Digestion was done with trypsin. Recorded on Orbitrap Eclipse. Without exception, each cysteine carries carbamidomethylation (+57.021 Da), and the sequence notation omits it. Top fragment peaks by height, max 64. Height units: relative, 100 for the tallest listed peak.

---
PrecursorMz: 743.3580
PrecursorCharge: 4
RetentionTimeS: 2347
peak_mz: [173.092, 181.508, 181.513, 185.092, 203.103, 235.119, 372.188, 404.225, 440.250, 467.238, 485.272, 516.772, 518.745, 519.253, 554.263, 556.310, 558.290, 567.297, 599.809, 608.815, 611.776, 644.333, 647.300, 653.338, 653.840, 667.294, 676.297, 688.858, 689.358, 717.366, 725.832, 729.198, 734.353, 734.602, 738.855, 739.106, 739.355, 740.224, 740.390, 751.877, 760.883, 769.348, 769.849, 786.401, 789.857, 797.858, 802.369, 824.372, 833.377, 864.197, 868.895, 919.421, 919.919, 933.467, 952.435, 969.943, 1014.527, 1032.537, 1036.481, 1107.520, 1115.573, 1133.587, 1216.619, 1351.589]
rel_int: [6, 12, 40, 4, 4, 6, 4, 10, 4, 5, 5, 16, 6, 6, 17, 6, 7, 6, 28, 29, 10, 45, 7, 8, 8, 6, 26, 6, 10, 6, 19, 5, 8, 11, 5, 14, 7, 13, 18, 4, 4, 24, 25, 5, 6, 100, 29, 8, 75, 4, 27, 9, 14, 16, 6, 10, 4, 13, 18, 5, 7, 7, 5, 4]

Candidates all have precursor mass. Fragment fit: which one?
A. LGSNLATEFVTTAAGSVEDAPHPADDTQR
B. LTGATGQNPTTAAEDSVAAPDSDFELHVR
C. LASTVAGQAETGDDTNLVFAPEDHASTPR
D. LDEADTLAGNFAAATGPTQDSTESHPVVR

The peptide is LGSNLATEFVTTAAGSVEDAPHPADDTQR (A). Per candidate, the matched b and y ions number 24 for A, 1 for B, 0 for C and 0 for D.

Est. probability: 0.99
Fragment annotation:
- 173.092: int AT
- 185.092: int TT-H2O
- 203.103: int TT
- 235.119: int PH
- 372.188: b4
- 404.225: y3
- 485.272: b5
- 518.745: y9++
- 519.253: y4
- 554.263: y10++
- 556.310: b6
- 611.776: y11++
- 667.294: y12-H2O++
- 676.297: y12++
- 725.832: y13++
- 738.855: precursor-H2O++++
- 739.106: precursor-NH3++++
- 739.355: precursor-NH3++++ isotope
- 769.348: y14++
- 769.849: y14++ isotope
- 786.401: b8
- 797.858: y15++
- 802.369: y7
- 824.372: y16-H2O++
- 833.377: y16++
- 868.895: y17++
- 919.421: y18++
- 919.919: y18++ isotope
- 933.467: b9
- 969.943: y19++
- 1014.527: b10-H2O
- 1032.537: b10
- 1036.481: y9
- 1107.520: y10
- 1115.573: b11-H2O
- 1133.587: b11
- 1216.619: b12-H2O
- 1351.589: y12